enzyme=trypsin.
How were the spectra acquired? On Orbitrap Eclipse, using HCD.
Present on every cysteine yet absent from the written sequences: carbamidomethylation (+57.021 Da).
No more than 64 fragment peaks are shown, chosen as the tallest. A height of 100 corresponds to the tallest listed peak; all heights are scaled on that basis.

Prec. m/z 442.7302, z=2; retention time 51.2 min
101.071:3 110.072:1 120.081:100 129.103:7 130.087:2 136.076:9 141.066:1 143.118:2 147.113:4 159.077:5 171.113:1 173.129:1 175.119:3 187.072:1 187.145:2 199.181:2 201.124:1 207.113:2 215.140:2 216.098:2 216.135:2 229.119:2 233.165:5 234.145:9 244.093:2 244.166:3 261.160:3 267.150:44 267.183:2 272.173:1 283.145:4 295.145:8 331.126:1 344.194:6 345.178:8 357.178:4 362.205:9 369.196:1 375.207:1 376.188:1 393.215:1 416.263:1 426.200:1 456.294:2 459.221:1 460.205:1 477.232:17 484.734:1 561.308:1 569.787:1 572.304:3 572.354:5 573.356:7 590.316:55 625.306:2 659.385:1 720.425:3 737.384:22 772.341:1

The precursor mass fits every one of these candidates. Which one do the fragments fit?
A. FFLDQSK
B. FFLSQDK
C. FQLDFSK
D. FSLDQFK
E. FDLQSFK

Answer: A
Count the b and y ions that match: 8 for A, 6 for B, 4 for C, 3 for D and 4 for E.

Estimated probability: 0.99
Annotated peaks:
- 101.07: imm. Q
- 120.08: imm. F
- 129.10: y1-H2O
- 130.09: y1-NH3
- 147.11: y1
- 201.12: internal LD-CO
- 216.10: internal QS
- 216.14: y2-H2O
- 229.12: internal LD
- 233.17: internal FL-CO
- 234.15: y2
- 244.09: internal DQ
- 261.16: internal FL
- 267.15: a2
- 295.15: b2
- 331.13: internal DQS
- 344.19: y3-H2O
- 345.18: y3-NH3
- 357.18: internal LDQ
- 362.21: y3
- 369.20: y6++
- 376.19: internal FLD
- 459.22: y4-H2O
- 460.21: y4-NH3
- 477.23: y4
- 572.30: y5-H2O
- 590.32: y5
- 737.38: y6